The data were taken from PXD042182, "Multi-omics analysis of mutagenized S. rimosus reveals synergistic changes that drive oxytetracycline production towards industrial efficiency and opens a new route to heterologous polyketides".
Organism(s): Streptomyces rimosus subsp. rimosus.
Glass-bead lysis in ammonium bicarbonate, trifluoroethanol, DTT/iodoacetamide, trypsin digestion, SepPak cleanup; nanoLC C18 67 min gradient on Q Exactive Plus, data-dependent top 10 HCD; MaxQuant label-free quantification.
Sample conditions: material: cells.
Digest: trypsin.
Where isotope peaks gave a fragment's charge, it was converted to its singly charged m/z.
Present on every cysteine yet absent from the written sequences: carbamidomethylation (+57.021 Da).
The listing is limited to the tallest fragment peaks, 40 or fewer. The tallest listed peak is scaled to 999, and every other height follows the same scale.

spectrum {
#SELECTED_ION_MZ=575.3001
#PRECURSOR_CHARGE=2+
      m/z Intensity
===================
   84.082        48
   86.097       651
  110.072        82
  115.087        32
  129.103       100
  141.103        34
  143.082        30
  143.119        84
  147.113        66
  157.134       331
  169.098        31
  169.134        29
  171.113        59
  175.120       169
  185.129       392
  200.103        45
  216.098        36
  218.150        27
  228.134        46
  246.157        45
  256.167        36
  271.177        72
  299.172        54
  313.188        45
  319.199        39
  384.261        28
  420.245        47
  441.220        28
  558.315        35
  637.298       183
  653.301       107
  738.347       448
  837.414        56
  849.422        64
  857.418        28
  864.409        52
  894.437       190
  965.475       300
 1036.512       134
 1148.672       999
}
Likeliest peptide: IAAGVTGCTTAK
Posterior probability: 99%
Close rivals: none
Chemical formula: C47H84N14O17S; Calculated monoisotopic mass: 1148.5860 Da; Mass error: -0.3 ppm; Share of listed intensity explained: 62%; Bond coverage: 10 of 11; Protein match: Gamma-glutamylputrescine oxidoreductase (puuB1, A0ABY3YVJ4); Species: Streptomyces rimosus; Observed mass: 1148.586 Da; Order not fixed by the main ion series: G7-C8
Ions assigned: {"immonium L/I": 86.097, "y7": 738.347, "b2": 185.129, "a2": 157.134, "y10": 965.475, "y9": 894.437, "y6": 637.298, "y11": 1036.512, "y1-18": 129.103, "y1": 147.113, "y8": 837.414, "internal-AAGV": 299.172, "immonium K-17": 84.082, "y4": 420.245, "internal-AGV": 228.134, "b4": 313.188, "internal-AAG": 200.103, "y3": 319.199, "b3": 256.167, "internal-AA-28": 115.087, "internal-AA": 143.082, "y2": 218.150}